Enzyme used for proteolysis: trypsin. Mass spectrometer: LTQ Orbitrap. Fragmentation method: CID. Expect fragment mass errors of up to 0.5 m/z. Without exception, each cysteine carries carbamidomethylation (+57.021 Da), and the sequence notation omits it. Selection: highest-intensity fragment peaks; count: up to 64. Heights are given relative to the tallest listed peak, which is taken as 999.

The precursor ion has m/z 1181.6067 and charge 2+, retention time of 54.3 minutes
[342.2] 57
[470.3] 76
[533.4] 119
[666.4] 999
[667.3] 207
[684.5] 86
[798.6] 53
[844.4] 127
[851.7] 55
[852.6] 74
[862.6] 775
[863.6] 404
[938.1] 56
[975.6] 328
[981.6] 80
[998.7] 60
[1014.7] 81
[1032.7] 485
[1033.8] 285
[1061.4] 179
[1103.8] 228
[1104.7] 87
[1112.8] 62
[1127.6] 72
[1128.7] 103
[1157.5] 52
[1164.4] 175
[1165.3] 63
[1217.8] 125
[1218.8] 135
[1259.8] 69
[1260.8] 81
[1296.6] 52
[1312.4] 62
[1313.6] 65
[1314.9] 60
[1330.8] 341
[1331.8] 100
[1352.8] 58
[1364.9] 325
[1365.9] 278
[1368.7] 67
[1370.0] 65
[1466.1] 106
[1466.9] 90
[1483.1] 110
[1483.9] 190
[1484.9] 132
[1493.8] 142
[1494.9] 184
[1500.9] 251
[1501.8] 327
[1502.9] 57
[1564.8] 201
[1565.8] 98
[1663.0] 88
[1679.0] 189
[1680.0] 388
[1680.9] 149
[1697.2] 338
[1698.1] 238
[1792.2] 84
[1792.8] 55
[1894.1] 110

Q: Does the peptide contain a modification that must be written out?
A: The answer is no.

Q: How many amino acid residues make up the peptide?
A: The peptide has 22 residues.

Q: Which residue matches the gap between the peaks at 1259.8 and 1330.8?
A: The observed gap, 71.0, agrees with the residue mass of alanine (A), 71.0.

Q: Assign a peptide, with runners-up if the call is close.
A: LQVETLNAEFNAGLPVPVQHAD
Certainty: 0.99

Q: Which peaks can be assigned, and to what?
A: y3 (342.2), y6 (666.4), y6 M+1 (667.3), b6 (684.5), b7 (798.6), b8-H2O (851.7), b8-NH3 (852.6), y8 (862.6), y8 M+1 (863.6), y18-H2O++ (938.1), y9 (975.6), b9-NH3 (981.6), b9 (998.7), y10-H2O (1014.7), y10 (1032.7), y10 M+1 (1033.8), y20++ (1061.4), y11 (1103.8), y11 M+1 (1104.7), b10-H2O (1127.6), b10-NH3 (1128.7), y12 (1217.8), b11 (1259.8), b12 (1330.8), b12 M+1 (1331.8), y13 (1364.9), y13 M+1 (1365.9), b14-NH3 (1483.9), b14-NH3 M+1 (1484.9), y14 (1493.8), b14 (1500.9), y15 (1564.8), y15 M+1 (1565.8), y16 (1679.0), b16-NH3 (1680.0), b16-NH3 M+1 (1680.9), b16 (1697.2), b16 M+1 (1698.1), y17 (1792.2)

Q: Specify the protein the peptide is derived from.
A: Chorismate mutase, putative (ACA1_069820, L8HDT6), residues 174 to 195.

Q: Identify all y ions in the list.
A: y3, y6, y8, y9, y10, y11, y12, y13, y14, y15, y16, y17 and y20.

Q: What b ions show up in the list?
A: b6, b7, b9, b11, b12, b14 and b16.

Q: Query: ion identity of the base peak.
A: Ion y6 is the peak at m/z 666.4: the last 6 residues (PVQHAD), charge 1+.